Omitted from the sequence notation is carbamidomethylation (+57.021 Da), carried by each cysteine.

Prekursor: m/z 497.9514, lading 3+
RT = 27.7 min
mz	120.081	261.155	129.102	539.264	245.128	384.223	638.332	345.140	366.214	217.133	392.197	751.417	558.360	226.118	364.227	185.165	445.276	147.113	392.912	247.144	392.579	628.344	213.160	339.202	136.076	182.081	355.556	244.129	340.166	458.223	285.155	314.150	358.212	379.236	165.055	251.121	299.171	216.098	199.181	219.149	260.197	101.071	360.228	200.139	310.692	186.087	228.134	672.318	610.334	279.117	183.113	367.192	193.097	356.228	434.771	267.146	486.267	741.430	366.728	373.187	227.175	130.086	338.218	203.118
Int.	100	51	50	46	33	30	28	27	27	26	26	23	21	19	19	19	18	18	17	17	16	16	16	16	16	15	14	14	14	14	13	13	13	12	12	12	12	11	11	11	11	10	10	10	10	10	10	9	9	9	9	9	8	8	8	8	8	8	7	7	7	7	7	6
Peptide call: QVGVPFIIVFMNK (confident)
Theoretical neutral mass: 1490.8319 Da
Error: +0.3 ppm
Matched intensity: 64%
Cleavages seen: 10 of 12
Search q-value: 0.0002
Neutral mass: 1490.832 Da
Order not shown by the fragments: Q1-V2, P5-F6
Fragment annotation: imm(F) at 120.081 | y2 at 261.155 | y1-H2O at 129.102 | y4 at 539.264 | internal PF at 245.128 | b4 at 384.223 | y5 at 638.332 | b4-H2O at 366.214 | internal PF-CO at 217.133 | y3 at 392.197 | y6 at 751.417 | internal IV-CO at 185.165 | y1 at 147.113 | internal VF at 247.144 | b6 at 628.344 | internal IV at 213.160 | y2-NH3 at 244.129 | b3 at 285.155 | internal PFI at 358.212 | internal FM-CO at 251.121 | internal II-CO at 199.181 | internal VF-CO at 219.149 | a1 at 101.071 | internal IVF at 360.228 | a2 at 200.139 | b2 at 228.134 | b6-H2O at 610.334 | internal FM at 279.117 | a4 at 356.228 | b3-H2O at 267.146 | b7 at 741.430 | internal II at 227.175 | y1-NH3 at 130.086

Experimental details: The digesting enzyme was trypsin. The fragmentation method was HCD, and the measurements were made on Q Exactive HF.